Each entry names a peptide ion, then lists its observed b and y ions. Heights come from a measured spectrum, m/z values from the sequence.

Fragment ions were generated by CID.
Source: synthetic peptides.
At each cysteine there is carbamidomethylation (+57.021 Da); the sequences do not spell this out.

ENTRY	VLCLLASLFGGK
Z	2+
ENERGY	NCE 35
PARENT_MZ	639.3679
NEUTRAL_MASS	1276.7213
mass/charge    Int.           ion
============================================
679.377        1000           y7
533.292        950            y10++
608.340        930            y6
599.359        810            b5
670.396        600            b6
792.461        490            y8
521.308        480            y5
1065.576       450            y10
408.224        410            y4
905.545        410            y9
757.428        320            b7
870.512        300            b8
373.190        290            b3
589.834        260            y11++
1017.580       240            b9
486.274        210            b4
261.156        190            y3
1074.602       90             b10
213.160        80             b2
1131.623       60             b11
204.134        30             y2
396.734        10             y8++
$$$$

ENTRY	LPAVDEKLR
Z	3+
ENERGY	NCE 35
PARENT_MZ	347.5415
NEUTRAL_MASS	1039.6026
mass/charge    Int.           ion
============================================
464.267        1000           y8++
273.174        340            y4++
496.277        200            b5
415.740        190            y7++
416.298        90             y3
380.222        50             y6++
175.119        30             y1
211.144        20             b2
288.203        20             y2
330.687        20             y5++
$$$$

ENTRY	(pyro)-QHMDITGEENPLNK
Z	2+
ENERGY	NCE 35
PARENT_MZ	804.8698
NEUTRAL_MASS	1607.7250
mass/charge    Int.           ion
============================================
1001.490       1000           y9
495.166        650            b4
900.442        650            y8
1138.447       370            b10
608.250        330            b5
471.293        280            y4
714.378        190            y6
1024.404       170            b9
585.336        160            y5
895.361        160            b8
1114.574       150            y10
1229.601       150            y11
249.098        100            b2
380.139        100            b3
843.421        100            y7
1348.584       100            b12
1360.641       100            y12
709.297        70             b6
1462.627       70             b13
261.156        50             y2
766.319        40             b7
749.354        20             y13++
1235.500       20             b11
374.240        10             y3
674.796        10             b12++
680.824        10             y12++
$$$$

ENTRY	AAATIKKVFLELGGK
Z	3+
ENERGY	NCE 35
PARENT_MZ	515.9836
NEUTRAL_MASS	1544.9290
mass/charge    Int.           ion
============================================
702.435        1000           y13++
616.366        390            y6
666.916        280            y12++
763.435        180            y7
559.850        170            y10++
503.282        150            y5
737.953        140            y14++
374.240        100            y4
684.440        70             b7
495.803        60             y9++
862.503        60             y8
392.258        50             b8++
990.598        50             y9
261.156        40             y3
382.221        40             y7++
315.166        30             b4
431.755        30             y8++
465.792        30             b9++
783.509        30             b8
214.119        20             b3
428.250        20             b5
586.856        20             b11++
643.398        20             b12++
671.908        20             b13++
700.419        20             b14++
$$$$

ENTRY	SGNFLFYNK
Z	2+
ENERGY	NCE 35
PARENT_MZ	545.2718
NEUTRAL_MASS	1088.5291
mass/charge    Int.           ion
============================================
571.287        1000           y4
684.372        979            y5
519.256        714            b5
406.172        490            b4
501.756        490            y8++
424.219        469            y3
831.440        388            y6
666.325        245            b6
473.245        224            y7++
259.104        122            b3
261.156        122            y2
829.388        102            b7
945.483        102            y7
416.224        61             y6++
943.431        61             b8
286.147        20             y4++
342.689        20             y5++
$$$$

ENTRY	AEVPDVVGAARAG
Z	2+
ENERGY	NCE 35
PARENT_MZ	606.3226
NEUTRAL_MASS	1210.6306
mass/charge    Int.           ion
============================================
456.749        1000           y10++
912.490        960            y10
506.283        470            y11++
502.273        360            y6
710.372        200            b7
300.155        170            b3
533.288        160            b11++
568.807        140            b12++
201.087        130            b2
512.235        120            b5
601.342        110            y7
374.215        100            y4
838.430        70             b9
303.178        50             y3
445.252        50             y5
700.410        50             y8
767.393        50             b8
909.468        50             b10
1011.558       50             y11
815.437        30             y9
301.174        20             y7++
611.304        20             b6
1065.569       20             b11
$$$$

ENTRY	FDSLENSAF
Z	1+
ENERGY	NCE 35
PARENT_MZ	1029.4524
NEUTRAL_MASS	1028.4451
mass/charge    Int.           ion
============================================
864.373        1000           b8
793.336        275            b7
706.304        175            b6
592.261        125            b5
567.241        100            y5
767.357        62             y7
680.325        50             y6
438.198        25             y4
463.219        25             b4
350.135        12             b3
$$$$

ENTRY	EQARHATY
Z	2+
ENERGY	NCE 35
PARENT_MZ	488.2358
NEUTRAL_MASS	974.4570
mass/charge    Int.           ion
============================================
397.699        1000           b7++
283.129        365            y2
693.343        354            b6
718.363        240            y6
347.175        167            b6++
423.714        135            y7++
622.306        125            b5
182.081        94             y1
647.326        73             y5
258.108        42             b2
311.656        42             b5++
324.167        42             y5++
354.166        42             y3
794.390        31             b7
359.685        21             y6++
$$$$

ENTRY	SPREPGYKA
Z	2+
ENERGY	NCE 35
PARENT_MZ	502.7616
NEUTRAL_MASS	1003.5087
mass/charge    Int.           ion
============================================
787.373        1000           b7
470.236        350            b4
458.238        280            b8++
535.287        270            y5
218.150        90             y2
624.310        80             b6
381.213        30             y3
459.246        30             y8++
341.193        20             b3
394.190        20             b7++
567.289        20             b5
410.719        10             y7++
438.235        10             y4
$$$$

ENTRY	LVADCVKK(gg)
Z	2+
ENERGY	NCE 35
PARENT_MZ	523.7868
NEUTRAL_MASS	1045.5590
mass/charge    Int.           ion
============================================
834.414        1000           y6
417.711        300            y6++
213.160        270            b2
467.245        200            y7++
763.377        190            y5
648.350        150            y4
389.251        120            y2
261.156        110            y1
488.319        100            y3
786.418        80             b7
399.224        70             b4
658.323        70             b6
284.197        60             b3
559.254        40             b5
393.713        20             b7++
933.482        20             y7
324.679        10             y4++
$$$$

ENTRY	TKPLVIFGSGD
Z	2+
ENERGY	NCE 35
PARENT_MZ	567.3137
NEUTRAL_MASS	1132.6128
mass/charge    Int.           ion
============================================
904.477        1000           y9
595.272        750            y6
539.355        670            b5
482.188        500            y5
652.439        390            b6
230.150        210            b2
799.508        200            b7
694.341        120            y7
335.120        90             y4
943.561        70             b9
440.287        60             b4
856.529        40             b8
191.066        30             y2
278.098        30             y3
270.181        20             b5++
428.768        20             b8++
472.284        20             b9++
516.790        20             y10++
807.425        20             y8
1000.583       20             b10
$$$$